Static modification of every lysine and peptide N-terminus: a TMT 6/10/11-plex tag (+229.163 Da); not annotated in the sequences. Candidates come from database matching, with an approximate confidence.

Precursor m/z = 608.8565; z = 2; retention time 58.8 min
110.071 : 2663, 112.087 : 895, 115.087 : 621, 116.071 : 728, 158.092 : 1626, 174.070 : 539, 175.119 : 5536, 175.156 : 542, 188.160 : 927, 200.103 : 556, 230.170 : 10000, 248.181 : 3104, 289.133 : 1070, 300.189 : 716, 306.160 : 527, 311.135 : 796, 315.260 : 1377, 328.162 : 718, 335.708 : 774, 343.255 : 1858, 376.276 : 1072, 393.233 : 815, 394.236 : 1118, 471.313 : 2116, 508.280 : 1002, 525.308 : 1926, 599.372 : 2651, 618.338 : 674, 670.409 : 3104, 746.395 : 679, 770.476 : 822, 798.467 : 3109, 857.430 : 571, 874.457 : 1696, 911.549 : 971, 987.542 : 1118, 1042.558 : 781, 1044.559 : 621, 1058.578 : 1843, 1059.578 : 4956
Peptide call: LQQAQLMR
Probability: 99%
Could also be: none
Error: +2.0 ppm | Matched intensity: 60% | Cleavages seen: 7 of 7 | Species: Homo sapiens | Neutral mass: 1215.698 Da | Order not shown by the fragments: none
Explained peaks: 112.09 -> imm. R-NH3, 158.09 -> y1-NH3+, 175.12 -> y1+, 200.10 -> int QA, 230.17 -> intact tag, 289.13 -> y2-NH3+, 306.16 -> y2+, 315.26 -> a1+, 328.16 -> int QQA, 343.26 -> b1+, 471.31 -> b2+, 599.37 -> b3+, 618.34 -> y5+, 670.41 -> b4+, 746.40 -> y6+, 770.48 -> a5+, 798.47 -> b5+, 857.43 -> y7-NH3+, 874.46 -> y7+, 911.55 -> b6+

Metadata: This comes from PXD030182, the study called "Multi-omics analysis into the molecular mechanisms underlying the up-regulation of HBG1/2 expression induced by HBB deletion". The sample was prepared from Homo sapiens. The study asks how homozygous knockout of HBB in the human erythroid progenitor cell line HUDEP2 leads to up-regulation of HBG1/2 (fetal globin). Wild-type and HBB-knockout cells (three biological replicates each) were compared by ATAC-seq, RNA-seq, TMT-labelled proteomics and TiO2-enriched phosphoproteomics. Experimental condition: strain: HUDEP2; material: cells; mixed conditions: wild type and HBB knockout. Digestion enzyme: trypsin. Run on LTQ Orbitrap, fragmented with HCD.